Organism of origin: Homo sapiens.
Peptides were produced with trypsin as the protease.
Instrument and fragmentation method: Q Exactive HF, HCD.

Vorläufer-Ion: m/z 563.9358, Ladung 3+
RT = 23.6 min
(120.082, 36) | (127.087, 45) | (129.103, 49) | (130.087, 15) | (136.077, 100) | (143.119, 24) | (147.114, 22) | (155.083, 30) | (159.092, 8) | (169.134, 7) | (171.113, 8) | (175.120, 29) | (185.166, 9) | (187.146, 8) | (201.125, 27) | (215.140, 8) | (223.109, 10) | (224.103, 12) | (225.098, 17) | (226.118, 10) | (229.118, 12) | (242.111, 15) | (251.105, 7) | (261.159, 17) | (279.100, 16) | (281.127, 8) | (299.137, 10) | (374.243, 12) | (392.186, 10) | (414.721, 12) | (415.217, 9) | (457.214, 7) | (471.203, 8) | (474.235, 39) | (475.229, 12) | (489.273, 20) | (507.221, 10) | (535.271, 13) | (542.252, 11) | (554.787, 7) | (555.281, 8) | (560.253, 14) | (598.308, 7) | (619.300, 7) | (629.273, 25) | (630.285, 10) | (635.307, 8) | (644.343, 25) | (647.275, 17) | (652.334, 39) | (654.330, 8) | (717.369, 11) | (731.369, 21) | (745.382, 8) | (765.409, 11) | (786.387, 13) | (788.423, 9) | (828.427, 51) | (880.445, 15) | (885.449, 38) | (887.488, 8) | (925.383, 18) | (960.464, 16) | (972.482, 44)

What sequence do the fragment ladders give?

The precursor has m/z 563.9358 and charge 3+, which gives a neutral mass of 1688.786 Da.

y ladder, starting at 19.018 for water plus a proton, read from the C-terminus:
y1 147.114: +128.096 = K
y2 261.159: +114.045 = N
y3 374.243: +113.084 = L/I
y4 489.273: +115.030 = D
y5 652.334: +163.061 = Y
y6 765.409: +113.075 = L/I
y7 880.445: +115.036 = D
Interval from the last y ion to the full peptide (MH+): 809.35 = a stretch that the mass alone does not identify

b series read N-terminus first; origin at a proton (1.007):
b2 225.098: +224.091 = maybe H + S; order not shown
b(n) 560.253: +335.155 = a stretch that the mass alone does not identify
b(n) 647.275: +87.022 = S
b(n) 925.383: +278.108 = maybe D + Y, or F + M; order not shown

Joining the ladders at b 647.275 and y 880.445: 163.08 = Y

Partial sequence: <224.091><335.155>SYDLYDLNK. L stands for leucine or isoleucine, which have the same mass.

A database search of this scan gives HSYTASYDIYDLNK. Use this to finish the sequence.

- HS: calculated 224.091, observed 224.091
- YTA: calculated 335.148, observed 335.155
Its calculated mass is 1688.768 Da, and the precursor gives 1688.786.

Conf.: 99%
Assigned peaks: {"y1-18": 129.103, "y1-17": 130.087, "Imm-Y": 136.077, "y1": 147.114, "b2": 225.098, "y2": 261.159, "y3": 374.243, "internal-YDI": 392.186, "b4-18": 471.203, "y4": 489.273, "b5-18": 542.252, "b5": 560.253, "b6-18": 629.273, "y5-17": 635.307, "b6": 647.275, "y5": 652.334, "y6": 765.409, "y7": 880.445, "b8": 925.383}